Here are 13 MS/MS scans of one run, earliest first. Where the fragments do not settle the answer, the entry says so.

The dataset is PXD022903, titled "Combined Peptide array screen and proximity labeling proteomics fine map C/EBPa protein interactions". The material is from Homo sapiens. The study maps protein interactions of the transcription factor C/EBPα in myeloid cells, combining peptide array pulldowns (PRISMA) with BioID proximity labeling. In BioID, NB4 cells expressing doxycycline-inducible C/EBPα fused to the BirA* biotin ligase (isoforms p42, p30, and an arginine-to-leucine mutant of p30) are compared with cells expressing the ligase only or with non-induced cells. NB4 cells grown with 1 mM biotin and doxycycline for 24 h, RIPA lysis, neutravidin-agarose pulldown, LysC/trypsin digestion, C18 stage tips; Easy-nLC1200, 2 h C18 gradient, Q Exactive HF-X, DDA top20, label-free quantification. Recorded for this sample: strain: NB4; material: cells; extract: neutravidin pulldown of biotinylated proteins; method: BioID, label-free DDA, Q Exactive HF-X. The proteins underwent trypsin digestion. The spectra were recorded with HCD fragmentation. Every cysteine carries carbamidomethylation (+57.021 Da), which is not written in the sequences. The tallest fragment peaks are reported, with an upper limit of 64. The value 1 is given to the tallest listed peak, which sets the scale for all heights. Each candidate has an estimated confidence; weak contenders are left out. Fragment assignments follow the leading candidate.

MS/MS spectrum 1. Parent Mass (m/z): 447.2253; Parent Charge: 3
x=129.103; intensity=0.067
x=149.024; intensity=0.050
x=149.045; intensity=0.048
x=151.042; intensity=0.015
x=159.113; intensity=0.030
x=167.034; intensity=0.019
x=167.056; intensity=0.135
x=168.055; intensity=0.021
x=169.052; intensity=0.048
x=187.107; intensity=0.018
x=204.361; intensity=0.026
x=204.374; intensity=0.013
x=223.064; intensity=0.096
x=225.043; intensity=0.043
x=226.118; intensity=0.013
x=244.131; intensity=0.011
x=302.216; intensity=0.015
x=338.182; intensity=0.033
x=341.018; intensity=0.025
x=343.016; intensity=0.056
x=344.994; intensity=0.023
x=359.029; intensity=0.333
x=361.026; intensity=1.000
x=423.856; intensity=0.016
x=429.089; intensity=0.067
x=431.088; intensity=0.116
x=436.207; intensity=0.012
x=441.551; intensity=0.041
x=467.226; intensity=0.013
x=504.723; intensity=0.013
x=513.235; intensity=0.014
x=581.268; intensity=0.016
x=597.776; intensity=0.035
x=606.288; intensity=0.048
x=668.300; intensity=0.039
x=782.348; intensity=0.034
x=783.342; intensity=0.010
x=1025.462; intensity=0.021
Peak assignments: 606.288 is y10(2+), 441.551 is prec-NH3(3+), 668.300 is y5, 597.776 is y10-NH3(2+), 782.348 is y6, 338.182 is y2, 1025.462 is y8, 581.268 is y4, 513.235 is y8(2+), 467.226 is y3, 504.723 is y8-NH3(2+)
Candidates: {"KSVDKNSNEYR": 0.90}

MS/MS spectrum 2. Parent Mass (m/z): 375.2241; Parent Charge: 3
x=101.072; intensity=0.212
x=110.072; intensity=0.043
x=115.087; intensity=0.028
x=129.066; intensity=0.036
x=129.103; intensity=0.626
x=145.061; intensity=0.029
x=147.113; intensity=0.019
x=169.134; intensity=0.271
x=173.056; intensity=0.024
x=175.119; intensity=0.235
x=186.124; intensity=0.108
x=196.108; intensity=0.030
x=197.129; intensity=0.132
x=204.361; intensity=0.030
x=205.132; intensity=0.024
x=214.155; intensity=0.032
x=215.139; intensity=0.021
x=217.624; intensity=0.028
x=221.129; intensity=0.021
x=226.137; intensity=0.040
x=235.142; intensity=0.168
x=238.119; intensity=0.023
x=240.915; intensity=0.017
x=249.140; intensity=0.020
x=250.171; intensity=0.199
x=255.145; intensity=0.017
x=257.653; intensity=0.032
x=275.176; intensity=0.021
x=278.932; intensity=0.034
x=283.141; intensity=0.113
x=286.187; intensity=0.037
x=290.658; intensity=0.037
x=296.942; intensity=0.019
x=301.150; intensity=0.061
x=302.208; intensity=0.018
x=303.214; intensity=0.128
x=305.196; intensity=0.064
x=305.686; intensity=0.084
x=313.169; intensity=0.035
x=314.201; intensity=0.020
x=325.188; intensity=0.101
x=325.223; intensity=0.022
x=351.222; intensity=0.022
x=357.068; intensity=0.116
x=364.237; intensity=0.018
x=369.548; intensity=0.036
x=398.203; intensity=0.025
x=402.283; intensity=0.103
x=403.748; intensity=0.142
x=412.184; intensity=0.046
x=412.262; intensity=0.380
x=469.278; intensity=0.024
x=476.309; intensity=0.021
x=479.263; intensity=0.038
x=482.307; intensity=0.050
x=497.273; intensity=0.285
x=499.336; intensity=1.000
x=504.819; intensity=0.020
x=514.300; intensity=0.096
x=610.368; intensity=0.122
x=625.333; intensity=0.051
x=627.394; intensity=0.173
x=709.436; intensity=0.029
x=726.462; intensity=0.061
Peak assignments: 499.336 is y4, 412.262 is y7(2+), 497.273 is b5, 169.134 is internal PV-CO, 175.119 is y1, 101.072 is Q immonium, 250.171 is y4(2+), 627.394 is y5, 403.748 is y7-NH3(2+), 197.129 is internal PV, 303.214 is y2, 610.368 is y5-NH3, 283.141 is b3-H2O, 186.124 is internal GK, 402.283 is y3, 325.188 is internal PVQ, 305.686 is y5-NH3(2+), 301.150 is b3, 726.462 is y6, 625.333 is b6, 482.307 is y4-NH3, 479.263 is b5-H2O, 286.187 is y2-NH3, 369.548 is prec-NH3(3+), 313.169 is b6(2+), 145.061 is a2, 709.436 is y6-NH3, 398.203 is b4, 173.056 is b2, 469.278 is a5, 325.223 is internal KPV, 476.309 is y8(2+), 275.176 is y7(3+), 314.201 is y5(2+), 504.819 is y9(2+), 249.140 is b5(2+)
Candidates: {"DGKPVQPVKR": 0.99}

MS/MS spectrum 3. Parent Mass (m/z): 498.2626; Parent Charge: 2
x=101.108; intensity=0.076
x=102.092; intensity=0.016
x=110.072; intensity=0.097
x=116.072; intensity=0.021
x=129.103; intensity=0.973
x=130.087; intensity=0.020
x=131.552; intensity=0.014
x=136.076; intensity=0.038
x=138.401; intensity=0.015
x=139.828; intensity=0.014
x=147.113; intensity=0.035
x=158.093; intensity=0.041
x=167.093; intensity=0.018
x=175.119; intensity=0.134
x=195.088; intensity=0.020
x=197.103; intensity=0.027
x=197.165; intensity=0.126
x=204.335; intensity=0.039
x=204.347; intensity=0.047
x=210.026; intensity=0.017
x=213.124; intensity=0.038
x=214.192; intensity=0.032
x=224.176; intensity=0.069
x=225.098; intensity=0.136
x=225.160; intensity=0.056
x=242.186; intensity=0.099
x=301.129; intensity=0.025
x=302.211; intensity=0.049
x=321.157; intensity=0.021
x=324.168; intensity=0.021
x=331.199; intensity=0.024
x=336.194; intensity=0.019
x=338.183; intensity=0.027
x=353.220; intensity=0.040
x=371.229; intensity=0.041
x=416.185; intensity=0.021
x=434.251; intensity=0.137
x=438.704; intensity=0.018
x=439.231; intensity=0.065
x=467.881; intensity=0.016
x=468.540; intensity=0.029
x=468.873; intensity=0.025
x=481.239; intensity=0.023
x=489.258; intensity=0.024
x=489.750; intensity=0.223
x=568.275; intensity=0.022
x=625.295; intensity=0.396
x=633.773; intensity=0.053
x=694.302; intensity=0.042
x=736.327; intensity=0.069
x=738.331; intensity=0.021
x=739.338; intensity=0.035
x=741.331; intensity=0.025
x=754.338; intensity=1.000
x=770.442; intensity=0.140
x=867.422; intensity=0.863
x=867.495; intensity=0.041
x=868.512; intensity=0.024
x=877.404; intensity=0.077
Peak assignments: 754.338 is y6, 867.422 is y7, 625.295 is y5, 489.750 is prec-NH3(2+), 175.119 is y1, 242.186 is b2, 101.108 is a1, 224.176 is b2-H2O, 736.327 is y6-H2O, 439.231 is y3, 225.160 is b2-NH3, 371.229 is b3, 158.093 is y1-NH3, 353.220 is b3-H2O, 136.076 is Y immonium, 214.192 is a2, 338.183 is y2, 489.258 is prec-H2O(2+), 568.275 is y4, 321.157 is y2-NH3
Candidates: {"KLEGETYR": 0.99}

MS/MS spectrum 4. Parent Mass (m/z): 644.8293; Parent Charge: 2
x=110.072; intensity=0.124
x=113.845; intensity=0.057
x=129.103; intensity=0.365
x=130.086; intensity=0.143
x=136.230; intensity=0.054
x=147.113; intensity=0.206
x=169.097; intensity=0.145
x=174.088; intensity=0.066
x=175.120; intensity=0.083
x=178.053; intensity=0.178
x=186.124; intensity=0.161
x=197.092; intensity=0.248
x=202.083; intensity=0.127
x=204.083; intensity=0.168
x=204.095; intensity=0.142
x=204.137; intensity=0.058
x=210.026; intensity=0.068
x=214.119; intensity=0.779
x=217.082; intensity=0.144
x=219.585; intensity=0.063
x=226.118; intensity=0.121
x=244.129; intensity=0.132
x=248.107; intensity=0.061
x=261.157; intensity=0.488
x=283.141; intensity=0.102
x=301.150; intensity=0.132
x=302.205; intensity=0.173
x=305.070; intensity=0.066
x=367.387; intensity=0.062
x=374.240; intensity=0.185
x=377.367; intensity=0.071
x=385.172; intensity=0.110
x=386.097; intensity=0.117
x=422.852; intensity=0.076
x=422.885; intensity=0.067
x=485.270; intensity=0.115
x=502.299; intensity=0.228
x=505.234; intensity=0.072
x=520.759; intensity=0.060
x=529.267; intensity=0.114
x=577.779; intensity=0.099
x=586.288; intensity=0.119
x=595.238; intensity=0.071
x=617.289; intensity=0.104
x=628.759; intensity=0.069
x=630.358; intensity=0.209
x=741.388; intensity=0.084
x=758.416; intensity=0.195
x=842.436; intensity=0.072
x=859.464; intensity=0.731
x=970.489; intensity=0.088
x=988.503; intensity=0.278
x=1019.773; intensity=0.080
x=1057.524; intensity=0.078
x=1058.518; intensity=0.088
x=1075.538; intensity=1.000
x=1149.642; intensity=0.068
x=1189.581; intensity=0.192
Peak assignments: 1075.538 is y9, 214.119 is b2, 859.464 is y7, 261.157 is y2, 129.103 is y1-H2O, 988.503 is y8, 197.092 is b2-NH3, 502.299 is y4, 630.358 is y5, 147.113 is y1, 758.416 is y6, 1189.581 is y10, 374.240 is y3, 186.124 is a2, 217.082 is internal SE, 130.086 is y1-NH3, 244.129 is y2-NH3, 301.150 is b3, 202.083 is internal NS, 586.288 is y10-H2O(2+), 485.270 is y4-NH3, 529.267 is y9-H2O(2+), 283.141 is b3-H2O, 970.489 is y8-H2O, 1058.518 is y9-NH3, 741.388 is y6-NH3, 1057.524 is y9-H2O, 842.436 is y7-NH3, 174.088 is internal NS-CO
Candidates: {"VNSETQQQLNK": 0.99}

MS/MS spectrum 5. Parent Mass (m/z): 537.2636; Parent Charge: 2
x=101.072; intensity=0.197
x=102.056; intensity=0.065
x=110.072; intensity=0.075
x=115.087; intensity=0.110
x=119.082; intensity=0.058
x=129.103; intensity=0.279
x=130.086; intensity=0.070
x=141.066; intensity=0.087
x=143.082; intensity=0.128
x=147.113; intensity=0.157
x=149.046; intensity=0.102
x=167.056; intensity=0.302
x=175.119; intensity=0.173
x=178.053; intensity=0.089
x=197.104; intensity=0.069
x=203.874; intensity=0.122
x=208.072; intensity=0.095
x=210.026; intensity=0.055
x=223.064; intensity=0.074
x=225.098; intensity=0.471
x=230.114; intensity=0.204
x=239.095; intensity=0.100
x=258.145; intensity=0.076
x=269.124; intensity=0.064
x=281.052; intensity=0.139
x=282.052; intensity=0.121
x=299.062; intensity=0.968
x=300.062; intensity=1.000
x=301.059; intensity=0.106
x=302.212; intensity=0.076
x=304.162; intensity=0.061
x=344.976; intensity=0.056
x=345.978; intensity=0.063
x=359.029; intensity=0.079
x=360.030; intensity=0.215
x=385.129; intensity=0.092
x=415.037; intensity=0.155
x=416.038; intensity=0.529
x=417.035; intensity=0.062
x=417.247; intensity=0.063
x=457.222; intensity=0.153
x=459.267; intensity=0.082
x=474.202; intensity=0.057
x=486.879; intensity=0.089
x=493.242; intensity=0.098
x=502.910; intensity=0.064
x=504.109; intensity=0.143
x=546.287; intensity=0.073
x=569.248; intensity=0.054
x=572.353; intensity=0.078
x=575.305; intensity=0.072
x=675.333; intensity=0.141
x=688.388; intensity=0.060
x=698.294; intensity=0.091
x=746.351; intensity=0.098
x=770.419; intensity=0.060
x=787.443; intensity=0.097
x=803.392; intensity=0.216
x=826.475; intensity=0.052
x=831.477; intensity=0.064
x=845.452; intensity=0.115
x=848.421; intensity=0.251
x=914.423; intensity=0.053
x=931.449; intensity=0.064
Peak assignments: 803.392 is y6, 101.072 is Q immonium, 175.119 is y1, 457.222 is y7-H2O(2+), 675.333 is y5, 143.082 is b2, 115.087 is a2, 546.287 is y4, 102.056 is E immonium, 931.449 is y7, 417.247 is y3, 304.162 is y2, 914.423 is y7-NH3
Candidates: {"AAQQEELER": 0.90}
Apparently also in the isolation window: SHCIAEVEK [z=2] - 147.113 is y1, 225.098 is b2, 385.129 is b3, 569.248 is b5, 575.305 is y5, 688.388 is y6, 698.294 is b6, 848.421 is y7

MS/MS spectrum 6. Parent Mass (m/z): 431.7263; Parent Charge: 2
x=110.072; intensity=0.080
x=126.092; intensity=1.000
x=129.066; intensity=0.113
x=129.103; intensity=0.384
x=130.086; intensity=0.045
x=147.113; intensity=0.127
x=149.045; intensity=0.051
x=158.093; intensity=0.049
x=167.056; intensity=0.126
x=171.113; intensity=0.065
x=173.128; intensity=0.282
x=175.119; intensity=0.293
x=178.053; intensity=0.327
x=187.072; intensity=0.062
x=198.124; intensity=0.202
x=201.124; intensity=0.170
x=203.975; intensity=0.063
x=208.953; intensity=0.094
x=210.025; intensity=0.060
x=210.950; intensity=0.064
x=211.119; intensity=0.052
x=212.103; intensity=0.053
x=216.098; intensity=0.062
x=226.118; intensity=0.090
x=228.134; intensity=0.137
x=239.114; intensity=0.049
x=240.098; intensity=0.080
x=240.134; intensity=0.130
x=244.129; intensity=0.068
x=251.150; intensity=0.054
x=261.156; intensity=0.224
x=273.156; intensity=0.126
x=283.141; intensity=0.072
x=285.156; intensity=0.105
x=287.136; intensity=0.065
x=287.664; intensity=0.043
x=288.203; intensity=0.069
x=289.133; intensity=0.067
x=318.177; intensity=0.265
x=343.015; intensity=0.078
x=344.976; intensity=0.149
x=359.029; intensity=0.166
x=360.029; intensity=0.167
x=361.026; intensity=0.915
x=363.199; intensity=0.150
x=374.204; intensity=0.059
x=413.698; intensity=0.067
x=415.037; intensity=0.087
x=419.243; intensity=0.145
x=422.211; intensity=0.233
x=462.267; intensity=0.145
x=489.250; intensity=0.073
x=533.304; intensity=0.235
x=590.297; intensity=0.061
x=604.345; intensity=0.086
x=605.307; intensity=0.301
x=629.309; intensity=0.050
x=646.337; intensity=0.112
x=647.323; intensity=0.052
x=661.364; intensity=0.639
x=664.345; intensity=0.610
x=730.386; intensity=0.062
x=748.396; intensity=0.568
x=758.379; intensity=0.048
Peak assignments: 605.307 is y5, 175.119 is y1, 419.243 is y3, 240.134 is b2-H2O, 288.203 is y2, 158.093 is y1-NH3
Candidates: {"KEADMLR": 0.90}
Apparently also in the isolation window: LSGAAVSTR [z=2] - 201.124 is b2, 363.199 is y3, 462.267 is y4, 533.304 is y5, 604.345 is y6, 661.364 is y7, 748.396 is y8

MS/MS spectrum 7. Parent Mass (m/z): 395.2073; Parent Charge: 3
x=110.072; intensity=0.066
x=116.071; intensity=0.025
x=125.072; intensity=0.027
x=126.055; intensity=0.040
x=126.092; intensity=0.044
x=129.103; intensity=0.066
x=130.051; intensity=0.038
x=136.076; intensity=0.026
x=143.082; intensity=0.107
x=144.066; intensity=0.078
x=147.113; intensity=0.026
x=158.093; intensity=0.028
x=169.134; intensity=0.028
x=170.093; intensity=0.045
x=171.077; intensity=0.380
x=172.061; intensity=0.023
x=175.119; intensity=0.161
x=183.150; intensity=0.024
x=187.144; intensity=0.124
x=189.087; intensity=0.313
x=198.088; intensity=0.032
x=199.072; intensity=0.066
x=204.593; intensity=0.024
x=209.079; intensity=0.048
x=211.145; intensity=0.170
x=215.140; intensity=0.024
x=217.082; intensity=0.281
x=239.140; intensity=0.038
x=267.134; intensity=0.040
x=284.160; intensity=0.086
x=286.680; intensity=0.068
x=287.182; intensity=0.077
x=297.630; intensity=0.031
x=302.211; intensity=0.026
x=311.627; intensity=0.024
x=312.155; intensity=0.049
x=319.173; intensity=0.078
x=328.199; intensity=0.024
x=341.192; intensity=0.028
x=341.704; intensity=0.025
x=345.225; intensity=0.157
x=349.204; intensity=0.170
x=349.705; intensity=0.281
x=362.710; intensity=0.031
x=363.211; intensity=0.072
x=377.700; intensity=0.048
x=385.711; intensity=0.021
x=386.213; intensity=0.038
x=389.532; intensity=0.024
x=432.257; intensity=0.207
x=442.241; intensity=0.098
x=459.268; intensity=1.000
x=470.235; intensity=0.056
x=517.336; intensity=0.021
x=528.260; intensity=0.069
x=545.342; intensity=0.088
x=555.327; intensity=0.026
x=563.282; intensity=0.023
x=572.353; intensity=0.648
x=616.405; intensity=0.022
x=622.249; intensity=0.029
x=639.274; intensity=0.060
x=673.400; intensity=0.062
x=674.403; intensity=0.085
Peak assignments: 432.257 is y4, 175.119 is y1, 545.342 is y5, 319.173 is y3, 528.260 is y9(2+), 110.072 is H immonium, 639.274 is b5, 622.249 is b5-NH3, 158.093 is y1-NH3, 341.704 is y6(2+), 311.627 is b5-NH3(2+), 389.532 is prec-NH3(3+)
Candidates: {"KDEEHILSGR": 0.90}

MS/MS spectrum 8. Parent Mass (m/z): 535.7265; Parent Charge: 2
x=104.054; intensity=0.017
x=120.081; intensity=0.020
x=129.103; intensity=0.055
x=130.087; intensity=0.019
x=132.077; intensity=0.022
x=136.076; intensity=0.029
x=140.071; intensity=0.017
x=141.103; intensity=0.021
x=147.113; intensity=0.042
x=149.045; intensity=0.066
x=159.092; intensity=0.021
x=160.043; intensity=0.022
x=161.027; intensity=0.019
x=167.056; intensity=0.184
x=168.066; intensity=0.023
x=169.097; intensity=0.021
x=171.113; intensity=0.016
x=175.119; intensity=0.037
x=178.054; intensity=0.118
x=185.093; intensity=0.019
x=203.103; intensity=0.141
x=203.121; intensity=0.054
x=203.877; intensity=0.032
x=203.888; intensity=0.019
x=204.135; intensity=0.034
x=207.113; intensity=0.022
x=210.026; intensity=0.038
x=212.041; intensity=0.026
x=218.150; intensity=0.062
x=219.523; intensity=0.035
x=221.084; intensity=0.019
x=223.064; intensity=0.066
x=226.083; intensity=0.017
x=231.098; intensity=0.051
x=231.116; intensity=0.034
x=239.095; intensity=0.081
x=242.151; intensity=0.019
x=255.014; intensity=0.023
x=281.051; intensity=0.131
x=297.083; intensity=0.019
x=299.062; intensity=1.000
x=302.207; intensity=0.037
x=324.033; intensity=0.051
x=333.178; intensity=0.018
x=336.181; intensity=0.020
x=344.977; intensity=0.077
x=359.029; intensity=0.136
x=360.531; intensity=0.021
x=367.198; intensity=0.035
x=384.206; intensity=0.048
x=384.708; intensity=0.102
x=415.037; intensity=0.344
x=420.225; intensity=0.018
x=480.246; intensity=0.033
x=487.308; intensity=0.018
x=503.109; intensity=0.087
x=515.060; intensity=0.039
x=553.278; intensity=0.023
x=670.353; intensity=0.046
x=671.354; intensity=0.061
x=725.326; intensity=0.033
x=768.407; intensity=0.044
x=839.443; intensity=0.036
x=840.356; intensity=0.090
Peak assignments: 203.103 is a2, 840.356 is y7, 129.103 is y1-H2O, 231.098 is b2, 147.113 is y1, 367.198 is y3, 204.135 is y2, 725.326 is y6, 136.076 is Y immonium, 553.278 is y4, 159.092 is W immonium, 130.087 is y1-NH3
Candidates: {"TEDGDWYGK": 0.90}

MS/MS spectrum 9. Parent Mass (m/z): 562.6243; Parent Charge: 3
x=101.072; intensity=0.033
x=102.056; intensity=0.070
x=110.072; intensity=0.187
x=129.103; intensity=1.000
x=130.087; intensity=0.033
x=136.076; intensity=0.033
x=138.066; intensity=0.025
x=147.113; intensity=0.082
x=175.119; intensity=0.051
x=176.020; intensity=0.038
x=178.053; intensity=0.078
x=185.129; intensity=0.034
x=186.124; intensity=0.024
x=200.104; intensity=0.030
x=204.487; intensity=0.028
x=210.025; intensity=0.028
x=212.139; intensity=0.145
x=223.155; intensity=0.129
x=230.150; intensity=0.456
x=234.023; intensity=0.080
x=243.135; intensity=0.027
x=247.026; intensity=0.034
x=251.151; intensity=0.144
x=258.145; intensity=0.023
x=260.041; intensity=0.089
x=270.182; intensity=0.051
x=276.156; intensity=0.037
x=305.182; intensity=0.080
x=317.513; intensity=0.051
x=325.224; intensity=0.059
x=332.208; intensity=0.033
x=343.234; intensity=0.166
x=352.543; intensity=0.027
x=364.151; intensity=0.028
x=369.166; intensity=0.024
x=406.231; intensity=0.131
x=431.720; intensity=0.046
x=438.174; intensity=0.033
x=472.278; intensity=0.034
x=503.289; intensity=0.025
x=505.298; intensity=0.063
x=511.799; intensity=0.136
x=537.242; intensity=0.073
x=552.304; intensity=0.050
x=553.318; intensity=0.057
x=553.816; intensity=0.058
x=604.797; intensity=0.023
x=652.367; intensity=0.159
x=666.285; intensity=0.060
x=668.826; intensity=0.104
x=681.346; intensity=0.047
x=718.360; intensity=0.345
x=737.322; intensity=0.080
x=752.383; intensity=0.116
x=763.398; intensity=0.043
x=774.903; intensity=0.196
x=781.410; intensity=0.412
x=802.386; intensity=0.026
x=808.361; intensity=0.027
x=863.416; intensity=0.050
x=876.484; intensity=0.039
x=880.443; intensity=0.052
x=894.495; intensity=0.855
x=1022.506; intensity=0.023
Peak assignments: 718.360 is y12(2+), 774.903 is y13(2+), 110.072 is H immonium, 251.151 is b2, 223.155 is a2, 668.826 is y11(2+), 102.056 is E immonium, 175.119 is y1, 136.076 is Y immonium, 101.072 is Q immonium, 332.208 is b3-H2O, 802.386 is y7, 604.797 is y10(2+)
Candidates: {"HLVQSYRPCGALER": 0.90}
Apparently also in the isolation window: TKIEFVTGTK [z=2] - 147.113 is y1, 230.150 is b2, 305.182 is y3, 343.234 is b3, 406.231 is y4, 472.278 is b4, 505.298 is y5, 652.367 is y6, 781.410 is y7, 876.484 is b8, 894.495 is y8

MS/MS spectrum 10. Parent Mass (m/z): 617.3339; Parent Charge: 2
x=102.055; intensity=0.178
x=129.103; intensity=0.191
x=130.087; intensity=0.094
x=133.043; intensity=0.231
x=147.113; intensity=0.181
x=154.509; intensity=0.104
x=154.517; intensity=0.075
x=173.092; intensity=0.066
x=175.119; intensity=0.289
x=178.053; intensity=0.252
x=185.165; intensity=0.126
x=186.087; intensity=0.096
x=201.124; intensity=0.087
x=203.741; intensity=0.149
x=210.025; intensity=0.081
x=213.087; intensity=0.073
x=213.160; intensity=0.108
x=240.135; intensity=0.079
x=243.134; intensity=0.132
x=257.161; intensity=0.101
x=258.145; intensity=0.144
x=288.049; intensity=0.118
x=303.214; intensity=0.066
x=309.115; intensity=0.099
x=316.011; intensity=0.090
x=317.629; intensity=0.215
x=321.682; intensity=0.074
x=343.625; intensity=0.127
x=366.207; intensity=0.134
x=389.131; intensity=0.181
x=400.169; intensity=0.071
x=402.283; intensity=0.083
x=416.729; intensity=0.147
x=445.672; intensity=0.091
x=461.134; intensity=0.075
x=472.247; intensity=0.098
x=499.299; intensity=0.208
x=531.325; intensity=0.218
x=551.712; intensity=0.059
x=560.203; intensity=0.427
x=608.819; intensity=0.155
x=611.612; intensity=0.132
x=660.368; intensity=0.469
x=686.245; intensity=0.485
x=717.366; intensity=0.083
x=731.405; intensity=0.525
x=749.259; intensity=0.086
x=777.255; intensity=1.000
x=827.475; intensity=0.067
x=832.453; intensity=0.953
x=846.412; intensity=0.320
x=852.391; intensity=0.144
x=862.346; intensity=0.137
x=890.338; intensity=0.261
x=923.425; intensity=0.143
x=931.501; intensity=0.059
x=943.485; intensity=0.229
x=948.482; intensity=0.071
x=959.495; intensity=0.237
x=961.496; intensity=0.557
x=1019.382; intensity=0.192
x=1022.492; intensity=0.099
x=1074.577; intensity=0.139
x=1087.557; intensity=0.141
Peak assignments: 846.412 is b7, 959.495 is b8, 129.103 is y1-H2O, 147.113 is y1, 102.055 is E immonium, 608.819 is prec-NH3(2+), 258.145 is y2-NH3, 1087.557 is b9, 257.161 is y2-H2O, 130.087 is y1-NH3, 717.366 is b6, 931.501 is a8
Candidates: {"RNEFLGELQK": 0.70}

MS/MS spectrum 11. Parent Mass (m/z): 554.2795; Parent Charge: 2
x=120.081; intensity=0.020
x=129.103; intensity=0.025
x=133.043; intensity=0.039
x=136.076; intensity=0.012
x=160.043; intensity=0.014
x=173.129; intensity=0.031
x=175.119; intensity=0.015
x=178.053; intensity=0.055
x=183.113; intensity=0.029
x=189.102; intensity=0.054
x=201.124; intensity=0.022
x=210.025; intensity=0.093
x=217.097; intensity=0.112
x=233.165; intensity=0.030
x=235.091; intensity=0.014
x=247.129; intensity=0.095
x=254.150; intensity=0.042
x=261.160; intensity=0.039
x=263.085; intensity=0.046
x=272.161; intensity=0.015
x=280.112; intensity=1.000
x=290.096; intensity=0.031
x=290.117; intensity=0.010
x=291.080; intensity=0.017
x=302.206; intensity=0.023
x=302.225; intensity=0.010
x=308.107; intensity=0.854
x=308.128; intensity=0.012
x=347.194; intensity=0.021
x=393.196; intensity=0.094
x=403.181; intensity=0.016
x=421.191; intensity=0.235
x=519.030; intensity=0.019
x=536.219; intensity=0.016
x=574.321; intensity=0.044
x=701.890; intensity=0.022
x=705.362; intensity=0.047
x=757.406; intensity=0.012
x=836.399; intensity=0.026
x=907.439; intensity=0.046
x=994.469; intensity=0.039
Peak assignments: 705.362 is y7, 907.439 is y9, 574.321 is y6, 254.150 is b3-H2O, 994.469 is y10, 173.129 is a2, 183.113 is b2-H2O, 836.399 is y8, 129.103 is y1-H2O, 201.124 is b2, 347.194 is y3, 272.161 is b3
Candidates: {"LSAMMGAVAEK": 0.90}

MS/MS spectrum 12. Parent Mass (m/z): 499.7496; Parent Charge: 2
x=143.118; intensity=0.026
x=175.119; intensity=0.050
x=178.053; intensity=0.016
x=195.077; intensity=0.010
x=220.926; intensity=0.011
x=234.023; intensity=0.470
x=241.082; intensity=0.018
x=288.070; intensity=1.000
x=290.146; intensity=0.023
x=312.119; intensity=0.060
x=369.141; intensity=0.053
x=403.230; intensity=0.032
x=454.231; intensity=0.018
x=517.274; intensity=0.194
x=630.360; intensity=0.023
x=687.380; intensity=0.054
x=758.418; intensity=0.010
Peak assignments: 312.119 is b3, 687.380 is y6, 175.119 is y1, 241.082 is b2, 758.418 is y7
Candidates: {"[-17.0265]-QEANTPVTR": 0.90}

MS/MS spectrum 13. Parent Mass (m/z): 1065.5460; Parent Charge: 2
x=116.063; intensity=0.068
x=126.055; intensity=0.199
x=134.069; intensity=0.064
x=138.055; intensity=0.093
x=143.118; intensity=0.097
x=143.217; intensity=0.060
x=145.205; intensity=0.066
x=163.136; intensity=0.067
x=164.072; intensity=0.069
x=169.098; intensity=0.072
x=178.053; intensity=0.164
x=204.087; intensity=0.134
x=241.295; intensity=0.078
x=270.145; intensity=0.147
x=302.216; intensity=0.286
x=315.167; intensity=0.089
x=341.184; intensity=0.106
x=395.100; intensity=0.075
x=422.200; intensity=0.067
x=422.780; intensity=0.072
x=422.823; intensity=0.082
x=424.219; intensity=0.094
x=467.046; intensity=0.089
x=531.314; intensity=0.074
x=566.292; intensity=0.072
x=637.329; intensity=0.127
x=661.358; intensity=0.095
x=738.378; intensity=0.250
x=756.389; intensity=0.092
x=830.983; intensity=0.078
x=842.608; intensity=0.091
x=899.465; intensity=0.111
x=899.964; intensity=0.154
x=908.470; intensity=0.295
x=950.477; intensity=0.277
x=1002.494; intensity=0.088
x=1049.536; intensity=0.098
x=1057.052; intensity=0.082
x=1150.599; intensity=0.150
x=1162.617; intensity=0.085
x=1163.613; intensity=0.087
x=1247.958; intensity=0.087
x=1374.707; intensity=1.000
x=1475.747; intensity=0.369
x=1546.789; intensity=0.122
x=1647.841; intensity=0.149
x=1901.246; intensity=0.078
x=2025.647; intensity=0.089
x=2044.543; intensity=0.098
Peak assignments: 1374.707 is y13, 1475.747 is y14, 908.470 is y18(2+), 950.477 is y9, 738.378 is y14(2+), 899.964 is y18-NH3(2+), 1647.841 is y16, 270.145 is internal PAT, 637.329 is b8-H2O, 1546.789 is y15, 899.465 is y18-H2O(2+), 341.184 is internal VGSP, 1049.536 is y10, 143.118 is a2, 661.358 is y6, 756.389 is b9, 315.167 is b4, 1163.613 is y11+i, 1162.617 is y11, 1057.052 is prec-NH3(2+), 566.292 is b7-H2O, 169.098 is internal PA
Candidates: {"AVGSPATATPDLVSMATTQGVR": 0.90}